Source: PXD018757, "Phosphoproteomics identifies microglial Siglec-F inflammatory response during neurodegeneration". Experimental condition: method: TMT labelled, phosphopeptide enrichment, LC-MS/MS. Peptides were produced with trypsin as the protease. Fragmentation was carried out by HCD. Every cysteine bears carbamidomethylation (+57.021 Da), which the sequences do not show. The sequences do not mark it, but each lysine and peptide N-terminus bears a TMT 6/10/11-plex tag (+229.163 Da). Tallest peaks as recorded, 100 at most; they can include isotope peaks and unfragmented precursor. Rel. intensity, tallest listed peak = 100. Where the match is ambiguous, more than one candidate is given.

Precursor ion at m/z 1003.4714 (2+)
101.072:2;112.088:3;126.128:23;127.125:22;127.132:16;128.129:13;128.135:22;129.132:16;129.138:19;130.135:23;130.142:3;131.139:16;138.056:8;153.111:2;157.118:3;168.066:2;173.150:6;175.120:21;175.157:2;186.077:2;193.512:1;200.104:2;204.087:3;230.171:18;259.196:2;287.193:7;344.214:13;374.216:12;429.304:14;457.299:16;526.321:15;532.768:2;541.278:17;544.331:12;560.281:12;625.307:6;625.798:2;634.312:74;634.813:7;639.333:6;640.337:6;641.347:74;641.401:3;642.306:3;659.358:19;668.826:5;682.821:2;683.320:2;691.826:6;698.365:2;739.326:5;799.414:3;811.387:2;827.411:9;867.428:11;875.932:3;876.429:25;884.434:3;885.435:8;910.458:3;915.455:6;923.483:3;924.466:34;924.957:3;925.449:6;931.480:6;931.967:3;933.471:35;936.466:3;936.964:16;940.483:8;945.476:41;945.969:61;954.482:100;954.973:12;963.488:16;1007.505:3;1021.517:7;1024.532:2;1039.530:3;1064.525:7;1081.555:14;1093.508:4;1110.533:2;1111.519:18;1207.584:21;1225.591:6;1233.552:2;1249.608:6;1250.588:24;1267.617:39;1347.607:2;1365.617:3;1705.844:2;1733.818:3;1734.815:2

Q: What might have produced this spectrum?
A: GGLS[Phospho]DGEGPPGGRGEAQR
Probability: 0.99

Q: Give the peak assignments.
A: 954.482 prec-H3PO4²⁺, 641.347 b5-H3PO4, 634.312 y13²⁺, 1267.617 y13, 1250.588 y13-NH3, 130.135 reporter ion, 126.128 reporter ion, 128.135 reporter ion, 127.125 reporter ion, 175.120 y1, 129.138 reporter ion, 230.171 cleaved tag, 541.278 y11²⁺, 129.132 reporter ion, 127.132 reporter ion, 457.299 b3, 131.139 reporter ion, 526.321 b4-H3PO4, 429.304 a3, 1081.555 y11, 344.214 b2, 128.129 reporter ion, 374.216 y3, 560.281 y5, 867.428 b17-H3PO4²⁺, 827.411 b7-H3PO4, 634.813 y13²⁺ 13C, 287.193 b1, 1064.525 y11-NH3, 625.307 y13-H2O²⁺, 691.826 y14²⁺, 1249.608 y13-H2O, 739.326 b5, 112.088 imm R-NH3, 884.434 b8-H3PO4, 910.458 y9-NH3, 130.142 reporter ion, 1007.505 y10-NH3, 1365.617 y14-NH3, 1024.532 y10, 101.072 imm Q, 682.821 y14-H2O²⁺, 811.387 y17-H3PO4²⁺, 698.365 b6-H3PO4, 625.798 y13-NH3²⁺, 200.104 internal AQ, 683.320 y14-H2O²⁺ 13C, 259.196 a1, 532.768 y11-NH3²⁺

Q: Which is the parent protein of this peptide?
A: Synaptic vesicle glycoprotein 2A (Sv2a, Q9JIS5), residues 124 to 141.

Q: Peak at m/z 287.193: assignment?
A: m/z: 287.193 | Ion: b1 | Description: the first residue (G), charge 1+